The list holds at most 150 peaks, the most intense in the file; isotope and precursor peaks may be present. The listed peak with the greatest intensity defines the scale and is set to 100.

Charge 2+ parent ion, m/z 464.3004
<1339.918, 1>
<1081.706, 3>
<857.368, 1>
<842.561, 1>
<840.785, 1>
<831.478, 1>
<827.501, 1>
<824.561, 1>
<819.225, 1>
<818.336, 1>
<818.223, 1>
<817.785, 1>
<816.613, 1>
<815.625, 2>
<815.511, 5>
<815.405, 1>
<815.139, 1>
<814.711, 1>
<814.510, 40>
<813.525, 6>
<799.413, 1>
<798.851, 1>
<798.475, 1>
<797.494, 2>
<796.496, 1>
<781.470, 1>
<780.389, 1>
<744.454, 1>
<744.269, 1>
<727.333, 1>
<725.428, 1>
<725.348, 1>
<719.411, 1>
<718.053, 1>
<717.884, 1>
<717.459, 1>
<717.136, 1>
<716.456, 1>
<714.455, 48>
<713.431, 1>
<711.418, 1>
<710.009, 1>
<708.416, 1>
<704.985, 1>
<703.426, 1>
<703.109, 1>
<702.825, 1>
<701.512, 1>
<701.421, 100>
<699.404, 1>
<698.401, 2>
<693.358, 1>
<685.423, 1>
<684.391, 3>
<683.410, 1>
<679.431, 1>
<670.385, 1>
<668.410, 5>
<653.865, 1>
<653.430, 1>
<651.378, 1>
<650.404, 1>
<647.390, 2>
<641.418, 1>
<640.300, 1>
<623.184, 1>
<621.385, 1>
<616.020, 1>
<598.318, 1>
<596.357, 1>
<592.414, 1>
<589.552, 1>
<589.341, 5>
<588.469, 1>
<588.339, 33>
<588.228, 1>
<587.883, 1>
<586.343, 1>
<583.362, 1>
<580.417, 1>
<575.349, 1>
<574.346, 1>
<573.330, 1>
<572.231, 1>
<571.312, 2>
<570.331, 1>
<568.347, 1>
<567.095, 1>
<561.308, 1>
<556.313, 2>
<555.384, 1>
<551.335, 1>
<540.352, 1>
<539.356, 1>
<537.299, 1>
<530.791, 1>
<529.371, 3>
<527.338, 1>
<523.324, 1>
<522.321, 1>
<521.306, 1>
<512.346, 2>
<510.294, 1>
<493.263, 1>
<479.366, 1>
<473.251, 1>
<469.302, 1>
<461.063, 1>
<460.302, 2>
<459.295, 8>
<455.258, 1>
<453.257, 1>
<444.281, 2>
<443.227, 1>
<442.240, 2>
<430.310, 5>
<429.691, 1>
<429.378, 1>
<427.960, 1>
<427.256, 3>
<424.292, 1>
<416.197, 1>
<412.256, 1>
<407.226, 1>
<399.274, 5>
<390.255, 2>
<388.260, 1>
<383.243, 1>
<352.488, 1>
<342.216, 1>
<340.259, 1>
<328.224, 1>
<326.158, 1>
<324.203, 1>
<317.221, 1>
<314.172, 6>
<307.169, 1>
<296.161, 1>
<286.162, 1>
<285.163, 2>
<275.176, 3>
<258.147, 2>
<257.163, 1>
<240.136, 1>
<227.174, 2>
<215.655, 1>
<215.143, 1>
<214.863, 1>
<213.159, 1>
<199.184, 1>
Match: LLLEAIQK
How sure: 75%
Also possible: LLIEALQK, 25%
Leucine and isoleucine cannot be told apart here.
Measured neutral mass: 926.586 Da
Assignments (first sequence):
275.176: y2
388.260: y3
459.295: y4
588.339: y5
701.421: y6
814.510: y7
227.174: b2
340.259: b3
469.302: b4
540.352: b5
653.430: b6
257.163: y2-H2O
258.147: y2-NH3
570.331: y5-H2O
571.312: y5-NH3
286.162: y5-NH3^2+
683.410: y6-H2O
684.391: y6-NH3
342.216: y6-H2O^2+
796.496: y7-H2O
797.494: y7-NH3
199.184: a2
512.346: a5
296.161: LEA-H2O internal
314.172: LEA internal
427.256: LLEA internal
460.302: y4 iso1
589.341: y5 iso1

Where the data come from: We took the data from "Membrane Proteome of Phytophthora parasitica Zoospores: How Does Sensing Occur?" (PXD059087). In terms of species, the sample is from Phytophthora nicotianae. Protein cleavage by trypsin. For these measurements the instrument was timsTOF Pro.